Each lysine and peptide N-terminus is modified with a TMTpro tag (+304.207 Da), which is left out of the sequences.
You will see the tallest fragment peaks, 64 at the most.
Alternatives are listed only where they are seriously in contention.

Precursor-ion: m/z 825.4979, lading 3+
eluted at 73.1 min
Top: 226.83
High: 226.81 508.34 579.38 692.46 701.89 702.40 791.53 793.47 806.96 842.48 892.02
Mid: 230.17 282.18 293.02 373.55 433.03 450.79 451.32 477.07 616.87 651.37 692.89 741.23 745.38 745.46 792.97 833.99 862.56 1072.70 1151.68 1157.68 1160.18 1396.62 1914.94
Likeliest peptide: unidentified
Measured neutral mass: 2473.472 Da

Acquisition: Cleavage enzyme: trypsin. MS instrument: Orbitrap Fusion Lumos.